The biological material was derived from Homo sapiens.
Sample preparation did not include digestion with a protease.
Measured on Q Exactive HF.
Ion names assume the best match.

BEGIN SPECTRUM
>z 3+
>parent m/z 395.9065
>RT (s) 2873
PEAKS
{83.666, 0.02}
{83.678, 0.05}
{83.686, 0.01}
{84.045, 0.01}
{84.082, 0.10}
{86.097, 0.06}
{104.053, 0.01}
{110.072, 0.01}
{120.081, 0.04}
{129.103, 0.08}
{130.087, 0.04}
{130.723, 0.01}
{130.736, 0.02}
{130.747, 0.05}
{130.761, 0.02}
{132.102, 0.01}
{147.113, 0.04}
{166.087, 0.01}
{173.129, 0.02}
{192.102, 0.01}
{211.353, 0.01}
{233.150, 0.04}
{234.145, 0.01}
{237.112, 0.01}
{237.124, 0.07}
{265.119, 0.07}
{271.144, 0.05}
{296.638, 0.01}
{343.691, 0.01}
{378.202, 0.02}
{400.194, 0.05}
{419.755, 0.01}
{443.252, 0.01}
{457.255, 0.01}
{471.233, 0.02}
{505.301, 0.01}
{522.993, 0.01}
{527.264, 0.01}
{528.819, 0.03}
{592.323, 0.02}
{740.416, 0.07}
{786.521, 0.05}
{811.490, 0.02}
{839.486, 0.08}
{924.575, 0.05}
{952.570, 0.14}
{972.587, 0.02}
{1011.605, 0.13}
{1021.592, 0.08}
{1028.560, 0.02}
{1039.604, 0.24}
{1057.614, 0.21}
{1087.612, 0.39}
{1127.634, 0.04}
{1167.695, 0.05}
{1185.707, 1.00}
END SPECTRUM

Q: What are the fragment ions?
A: 147.113: y1 +K | 234.145: y2 +S | 786.521: y7 | 972.587: y9 +AD | 400.194: b4 | 471.233: b5 +A | 740.416: b7 +LR | 839.486: b8 +V | 952.570: b9 +L | 1039.604: b10 +S | 129.103: y1-H2O | 130.087: y1-NH3 | 1021.592: b10-H2O | 811.490: a8 | 924.575: a9 | 1011.605: a10 | 1185.707: prec | 84.082: K-NH3 immonium | 86.097: L/I immonium

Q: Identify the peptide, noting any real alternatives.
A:
  GRADALRVLSK (confidence 99%)

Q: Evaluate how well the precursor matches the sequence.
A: From the calculated m/z, 395.9069, an error of -1.1 ppm follows.

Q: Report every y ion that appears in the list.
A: y1, y2, y7 and y9.